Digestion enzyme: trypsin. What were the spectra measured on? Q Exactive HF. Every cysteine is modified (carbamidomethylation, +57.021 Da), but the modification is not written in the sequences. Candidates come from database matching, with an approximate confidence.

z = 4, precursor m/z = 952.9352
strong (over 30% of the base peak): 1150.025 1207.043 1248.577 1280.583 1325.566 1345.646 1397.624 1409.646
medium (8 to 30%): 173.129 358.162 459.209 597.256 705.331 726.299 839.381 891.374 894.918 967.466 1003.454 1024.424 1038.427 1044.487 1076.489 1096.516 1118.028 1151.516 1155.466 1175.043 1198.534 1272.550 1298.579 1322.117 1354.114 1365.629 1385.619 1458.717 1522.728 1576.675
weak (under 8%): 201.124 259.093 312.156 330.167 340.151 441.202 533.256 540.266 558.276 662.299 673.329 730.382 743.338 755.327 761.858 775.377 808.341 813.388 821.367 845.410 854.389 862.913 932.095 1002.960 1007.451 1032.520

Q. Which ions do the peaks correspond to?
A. y5 = 597.256, y6 = 726.299, y7 = 839.381, y8 = 967.466, y9 = 1096.516, y12 = 1409.646, y12++ = 705.331, y13 = 1522.728, y13++ = 761.858, y15++ = 894.918, y17++ = 1002.960, y18++ = 1076.489, y19++ = 1150.025, y20++ = 1207.043, y21++ = 1280.583, y22++ = 1354.114, y23++ = 1397.624, y23+++ = 932.095, y26++ = 1576.675, b2 = 201.124, b3 = 330.167, b4 = 459.209, b5 = 558.276, y5-CH4SO = 533.256, y6-CH4SO = 662.299, y7-CH4SO = 775.377, y7-H2O = 821.367, y9-CH4SO = 1032.520, y12-CH4SO = 1345.646, y12-CH4SO++ = 673.329, y18-CH4SO++ = 1044.487, y19-CH4SO++ = 1118.028, y20-CH4SO++ = 1175.043, y20-NH3++ = 1198.534, y21-CH4SO++ = 1248.577, y22-CH4SO++ = 1322.117, y23-CH4SO++ = 1365.629, b3-H2O = 312.156, b4-H2O = 441.202, b5-H2O = 540.266, a2 = 173.129, internal EE = 259.093, internal VEE-H2O = 340.151, internal VEE = 358.162

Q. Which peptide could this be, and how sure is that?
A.
* TVEEVVDNESFFNFFTDHEIPSEEKIETM[Oxidation]SDK 99%

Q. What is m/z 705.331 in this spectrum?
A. Ion y12++ is the peak at m/z 705.331: the last 12 residues (PSEEKIETMSDK), charge 2+.

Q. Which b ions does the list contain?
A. b2, b3, b4 and b5.

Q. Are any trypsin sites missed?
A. Yes; the enzyme missed 1, after K25.

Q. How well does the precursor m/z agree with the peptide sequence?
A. The calculated m/z comes out at 952.9319, for an error of +3.4 ppm.